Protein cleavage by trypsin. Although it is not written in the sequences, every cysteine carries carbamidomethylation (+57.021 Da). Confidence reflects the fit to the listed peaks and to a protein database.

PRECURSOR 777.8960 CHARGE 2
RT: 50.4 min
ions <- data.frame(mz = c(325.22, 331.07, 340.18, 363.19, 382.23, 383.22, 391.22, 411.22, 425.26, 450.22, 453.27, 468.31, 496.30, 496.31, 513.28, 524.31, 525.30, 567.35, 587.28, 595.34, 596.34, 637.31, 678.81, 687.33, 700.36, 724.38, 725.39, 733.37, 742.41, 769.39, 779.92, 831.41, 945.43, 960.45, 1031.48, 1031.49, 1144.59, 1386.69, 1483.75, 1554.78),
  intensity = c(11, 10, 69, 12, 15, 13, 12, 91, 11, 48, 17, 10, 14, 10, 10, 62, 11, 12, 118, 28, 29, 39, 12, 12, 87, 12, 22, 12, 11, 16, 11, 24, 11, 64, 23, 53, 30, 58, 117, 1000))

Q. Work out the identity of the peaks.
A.
| m/z | ion |
|---|---|
| 363.19 | y3 |
| 450.22 | y4 |
| 587.28 | y5 |
| 700.36 | y6 |
| 831.41 | y7 |
| 960.45 | y8 |
| 1031.49 | y9 |
| 1144.59 | y10 |
| 637.31 | y11^2+ |
| 1386.69 | y12 |
| 1483.75 | y13 |
| 411.22 | b4 |
| 524.31 | b5 |
| 595.34 | b6 |
| 724.38 | b7 |
| 733.37 | y13-H2O^2+ |
| 383.22 | a4 |
| 496.31 | a5 |
| 769.39 | prec-NH3^2+ |
| 1554.78 | prec |
| 340.18 | int. PLE |
| 453.27 | int. PLEL |

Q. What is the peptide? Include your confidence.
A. APLELAEMLHSTSR
Assignment confidence: 99%
Other candidates: none found

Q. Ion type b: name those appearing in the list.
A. b4, b5, b6 and b7.

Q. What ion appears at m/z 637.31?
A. The signal at m/z 637.31 is annotated y11^2+: the last 11 residues (ELAEMLHSTSR), charge 2+.

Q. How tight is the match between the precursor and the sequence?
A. The calculated m/z equals 777.9009; accordingly, the error equals -6.3 ppm.

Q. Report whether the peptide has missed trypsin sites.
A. No site was missed.